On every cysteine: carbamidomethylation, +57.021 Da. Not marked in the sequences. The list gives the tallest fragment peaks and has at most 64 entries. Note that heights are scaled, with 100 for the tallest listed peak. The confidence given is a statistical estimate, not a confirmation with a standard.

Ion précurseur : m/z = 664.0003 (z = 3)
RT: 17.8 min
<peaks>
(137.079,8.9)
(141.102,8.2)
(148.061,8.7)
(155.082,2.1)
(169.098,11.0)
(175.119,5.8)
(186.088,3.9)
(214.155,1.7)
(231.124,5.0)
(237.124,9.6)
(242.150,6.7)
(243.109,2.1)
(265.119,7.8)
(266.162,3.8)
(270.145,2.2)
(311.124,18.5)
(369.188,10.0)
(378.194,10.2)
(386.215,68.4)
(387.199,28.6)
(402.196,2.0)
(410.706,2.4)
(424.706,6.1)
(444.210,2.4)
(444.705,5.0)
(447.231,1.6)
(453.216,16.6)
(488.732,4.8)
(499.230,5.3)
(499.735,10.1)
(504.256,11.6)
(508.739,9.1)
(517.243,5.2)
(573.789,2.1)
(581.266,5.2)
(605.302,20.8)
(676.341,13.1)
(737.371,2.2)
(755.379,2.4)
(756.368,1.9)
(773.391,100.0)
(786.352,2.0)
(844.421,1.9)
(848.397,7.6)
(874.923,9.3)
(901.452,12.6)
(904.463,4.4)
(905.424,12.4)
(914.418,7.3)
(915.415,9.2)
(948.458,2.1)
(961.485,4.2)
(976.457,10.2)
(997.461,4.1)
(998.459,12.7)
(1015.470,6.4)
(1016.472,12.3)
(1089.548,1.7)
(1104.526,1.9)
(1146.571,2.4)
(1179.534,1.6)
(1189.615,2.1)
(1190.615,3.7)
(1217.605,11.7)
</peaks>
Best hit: AGIPATHGAGAGQGAPATGSQGR
Reliability: 99%
Elemental formula: C81H132N30O29; Theoretical neutral mass: 1988.9776 Da; Error: +0.7 ppm; Bond coverage: 11 of 22; Source protein: Uncharacterized protein (Pden_0092, A1AY65); Location: 475-497; Precursor neutral mass: 1988.979 Da
Peak identities:
mz,ion
773.39,y8
387.20,y8^2
605.30,y6
676.34,y7
901.45,y10
1217.61,b15
504.26,y5
169.10,PA internal
378.19,y8-H2O^2
874.92,y20^2
141.10,PA-CO internal
242.15,b3
175.12,y1
904.46,b11
961.49,b12
186.09,GQ internal
1146.57,b14
755.38,y8-H2O
270.15,PAT internal
573.79,b14^2
1189.62,a15
243.11,GQG internal
844.42,y9
756.37,y8-NH3
1089.55,b13
214.16,a3
447.23,y4

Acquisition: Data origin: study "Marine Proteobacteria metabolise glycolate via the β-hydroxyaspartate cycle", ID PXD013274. Sample from Paracoccus denitrificans PD1222. Experimental condition: strain: PD1222; material: cells; time: mid-exponential phase; extract: SDS lysate, tryptic peptides (SP3). The proteins underwent trypsin digestion. Mass spectrometer used: Q Exactive.